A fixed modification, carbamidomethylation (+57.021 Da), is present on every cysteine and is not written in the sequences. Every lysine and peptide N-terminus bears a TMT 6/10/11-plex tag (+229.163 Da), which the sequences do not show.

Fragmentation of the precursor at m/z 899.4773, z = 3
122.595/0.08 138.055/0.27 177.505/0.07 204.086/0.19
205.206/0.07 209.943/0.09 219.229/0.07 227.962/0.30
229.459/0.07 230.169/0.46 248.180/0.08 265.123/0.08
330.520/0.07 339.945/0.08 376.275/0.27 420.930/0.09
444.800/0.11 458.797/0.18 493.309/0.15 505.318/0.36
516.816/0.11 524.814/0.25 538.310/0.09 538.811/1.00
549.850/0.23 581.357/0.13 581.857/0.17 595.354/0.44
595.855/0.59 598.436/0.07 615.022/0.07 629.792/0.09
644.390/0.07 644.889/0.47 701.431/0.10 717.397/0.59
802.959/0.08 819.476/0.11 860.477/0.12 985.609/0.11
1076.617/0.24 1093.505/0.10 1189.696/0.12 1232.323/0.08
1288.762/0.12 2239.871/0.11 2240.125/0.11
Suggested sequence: KETVCIVLSDDTCPDEK 0.99
Monoisotopic mass: 2695.4017 Da | Error: +3.1 ppm | Order not fixed by the main ion series: K1-V4, S9-D10, D11-C13, P14-D15
Interpreted peaks: 230.169 is tag ion, 376.275 is y1, 458.797 is b4++, 505.318 is y2, 538.811 is b5++, 595.354 is b6++, 595.855 is b6++ M+1, 644.889 is b7++, 701.431 is b8++, 717.397 is y4, 1076.617 is b5, 1093.505 is y7, 1189.696 is b6, 1288.762 is b7

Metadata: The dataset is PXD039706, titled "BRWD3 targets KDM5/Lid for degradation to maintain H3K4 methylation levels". The sample comes from Drosophila melanogaster. Experimental condition: material: embryos; time: 18-24 h after egg laying; extract: anti-HA immunoprecipitation; mixed conditions: BRWD3-HA IP and Oregon-R control IP, 3 replicates each. Protein cleavage by trypsin. Acquisition: HCD on Orbitrap Fusion.